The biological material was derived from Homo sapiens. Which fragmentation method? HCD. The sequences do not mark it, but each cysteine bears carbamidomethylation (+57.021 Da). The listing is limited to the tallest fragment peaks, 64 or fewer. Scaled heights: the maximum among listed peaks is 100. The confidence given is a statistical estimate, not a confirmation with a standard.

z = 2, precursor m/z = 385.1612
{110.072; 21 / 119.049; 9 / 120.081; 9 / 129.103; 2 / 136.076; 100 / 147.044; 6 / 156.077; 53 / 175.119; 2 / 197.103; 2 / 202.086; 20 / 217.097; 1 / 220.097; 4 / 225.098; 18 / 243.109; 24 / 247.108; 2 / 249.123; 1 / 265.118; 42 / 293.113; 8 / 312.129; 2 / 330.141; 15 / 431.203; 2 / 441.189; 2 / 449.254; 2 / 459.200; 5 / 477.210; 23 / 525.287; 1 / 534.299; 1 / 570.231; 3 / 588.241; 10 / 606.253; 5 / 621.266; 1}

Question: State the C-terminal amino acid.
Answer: Histidine [H].

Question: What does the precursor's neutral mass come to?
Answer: The calculation (m/z − 1.00728) × 2 returns 768.308 Da.

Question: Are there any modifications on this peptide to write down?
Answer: No, nothing to report.

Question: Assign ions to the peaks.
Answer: 156.077 (y1+); 243.109 (y2+); 330.141 (y3+); 477.210 (y4+); 606.253 (y5+); 293.113 (b2+); 225.098 (y2-H2O+); 312.129 (y3-H2O+); 459.200 (y4-H2O+); 588.241 (y5-H2O+); 265.118 (a2+); 110.072 (imm H); 120.081 (imm F); 136.076 (imm Y)

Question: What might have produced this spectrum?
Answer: YEFSSH
ID confidence: 99%
Runners-up: none

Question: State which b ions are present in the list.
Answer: b2.

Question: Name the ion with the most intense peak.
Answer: The ion observed at m/z 136.076 is imm Y. It represents the immonium ion of tyrosine.

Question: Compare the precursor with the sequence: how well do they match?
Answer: Calc. m/z 385.1612, error 0.0 ppm.